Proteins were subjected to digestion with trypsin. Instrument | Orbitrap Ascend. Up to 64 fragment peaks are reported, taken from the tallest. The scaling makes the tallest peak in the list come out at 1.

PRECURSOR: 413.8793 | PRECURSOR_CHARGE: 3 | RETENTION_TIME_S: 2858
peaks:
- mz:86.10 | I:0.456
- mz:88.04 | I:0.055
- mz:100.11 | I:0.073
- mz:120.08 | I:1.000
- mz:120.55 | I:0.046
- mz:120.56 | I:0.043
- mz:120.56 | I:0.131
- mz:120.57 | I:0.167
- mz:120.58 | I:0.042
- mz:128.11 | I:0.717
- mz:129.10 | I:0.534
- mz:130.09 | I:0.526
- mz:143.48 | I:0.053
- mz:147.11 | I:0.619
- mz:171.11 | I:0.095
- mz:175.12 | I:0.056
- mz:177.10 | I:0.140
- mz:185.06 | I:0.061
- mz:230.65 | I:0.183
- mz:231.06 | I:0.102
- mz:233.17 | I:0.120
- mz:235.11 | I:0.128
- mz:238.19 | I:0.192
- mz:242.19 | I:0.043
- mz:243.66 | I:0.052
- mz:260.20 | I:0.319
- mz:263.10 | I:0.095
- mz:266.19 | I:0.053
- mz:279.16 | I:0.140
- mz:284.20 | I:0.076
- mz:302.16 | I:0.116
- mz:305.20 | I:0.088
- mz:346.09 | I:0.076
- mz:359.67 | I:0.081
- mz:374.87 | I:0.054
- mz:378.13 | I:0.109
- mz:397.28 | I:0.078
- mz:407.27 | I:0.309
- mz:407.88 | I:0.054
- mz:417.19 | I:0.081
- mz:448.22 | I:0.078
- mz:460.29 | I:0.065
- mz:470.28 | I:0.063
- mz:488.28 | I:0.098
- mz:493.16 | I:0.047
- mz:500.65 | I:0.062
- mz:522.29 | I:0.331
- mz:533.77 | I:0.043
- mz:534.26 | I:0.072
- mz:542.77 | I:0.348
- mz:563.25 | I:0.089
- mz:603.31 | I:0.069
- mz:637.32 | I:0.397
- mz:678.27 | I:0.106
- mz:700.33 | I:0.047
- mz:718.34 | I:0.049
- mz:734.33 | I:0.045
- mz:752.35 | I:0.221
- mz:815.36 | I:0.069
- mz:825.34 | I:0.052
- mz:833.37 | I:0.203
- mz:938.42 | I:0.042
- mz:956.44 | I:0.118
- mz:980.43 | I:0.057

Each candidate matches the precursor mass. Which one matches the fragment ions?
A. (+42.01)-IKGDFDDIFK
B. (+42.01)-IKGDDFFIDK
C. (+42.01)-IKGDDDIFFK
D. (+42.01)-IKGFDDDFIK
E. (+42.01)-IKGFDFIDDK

(+42.01)-IKGFDDDFIK, labeled D. b and y ions matched: 14 for A, 8 for B, 5 for C, 18 for D and 10 for E.

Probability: 0.85
Identified fragments: 86.10: imm L/I | 88.04: imm D | 120.08: imm F | 128.11: a1 | 129.10: y1-H2O | 130.09: y1-NH3 | 147.11: y1 | 171.11: b3^2 | 231.06: int(DD) | 235.11: int(FD-CO) | 242.19: y2-H2O | 260.20: y2 | 263.10: int(FD) | 266.19: b2-H2O | 284.20: b2 | 302.16: b5^2 | 346.09: int(DDD) | 359.67: b6^2 | 378.13: int(FDD) | 407.27: y3 | 407.88: prec-H2O^3 | 417.19: b7^2 | 448.22: int(KGFD) | 460.29: a4 | 470.28: b4-H2O | 488.28: b4 | 493.16: int(FDDD) | 522.29: y4 | 533.77: y9-H2O^2 | 534.26: y9-NH3^2 | 542.77: y9^2 | 603.31: b5 | 637.32: y5 | 700.33: b6-H2O | 718.34: b6 | 734.33: y6-H2O | 752.35: y6 | 815.36: b7-H2O | 833.37: b7 | 938.42: y8-H2O | 956.44: y8 | 980.43: b8